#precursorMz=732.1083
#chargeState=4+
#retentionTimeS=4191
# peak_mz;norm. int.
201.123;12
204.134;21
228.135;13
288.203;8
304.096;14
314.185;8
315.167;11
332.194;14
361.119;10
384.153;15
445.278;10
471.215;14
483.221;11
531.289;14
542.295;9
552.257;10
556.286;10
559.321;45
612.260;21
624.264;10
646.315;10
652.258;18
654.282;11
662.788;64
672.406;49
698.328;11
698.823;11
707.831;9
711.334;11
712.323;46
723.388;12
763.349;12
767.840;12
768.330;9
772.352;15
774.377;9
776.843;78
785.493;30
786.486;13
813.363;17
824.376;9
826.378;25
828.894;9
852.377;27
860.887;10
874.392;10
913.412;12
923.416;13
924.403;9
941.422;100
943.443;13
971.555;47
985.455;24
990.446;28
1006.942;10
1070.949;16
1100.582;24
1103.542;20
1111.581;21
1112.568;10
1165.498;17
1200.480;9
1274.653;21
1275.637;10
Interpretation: EREHNFQPGDNVEVC[Propionamide]EGELINLQGK
ID confidence: 0.90
Mods: propionamide on C15; Molecular formula: C123H193N37O44S; Monoisotopic mass: 2924.3723 Da; Precursor error: +10.9 ppm; Intensity explained: 64%; Backbone bonds with an ion: 15 of 24; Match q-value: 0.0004; Species: Homo sapiens; Residues the ladder does not order: E1-H4, N5-F6, P8-N11, G17-E18, G24-K25
Peak labels: y2 +GK 204.13, y3 +Q 332.19, y4 +L 445.28, y5 +N 559.32, y6 +I 672.41, y7 +L 785.49, y9 +GE 971.56, y11 +C[Propionamide]E 1274.65, b4 552.26, b6 +NF 813.36, b7 +Q 941.42, b7^2 471.22, b11^2 662.79, b12^2 +V 712.32, b13^2 +E 776.84, b14^2 +V 826.38, b15^2 +C[Propionamide] 913.41, b18^2 +EGE 1070.95, y3-18 314.19, y3-17 315.17, y5-17 542.30, b7-18 923.42, b7-17 924.40, b11-17^2 654.28, b13-18^2 767.84, b13-17^2 768.33, internal IN 228.14, internal C[Propionamide]E 304.10, internal C[Propionamide]EG 361.12, internal PGDN 384.15, internal PGDNV 483.22, internal PGDNVE 612.26

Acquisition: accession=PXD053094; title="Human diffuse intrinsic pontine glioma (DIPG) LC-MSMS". organism=Homo sapiens. Sample details: material: anti-Flag immunoprecipitate from whole-cell lysate; extract: Flag affinity pull-down, SDS-PAGE gel bands. Proteins were subjected to digestion with trypsin. Instrument used: Q Exactive HF. Fragmentation used: HCD.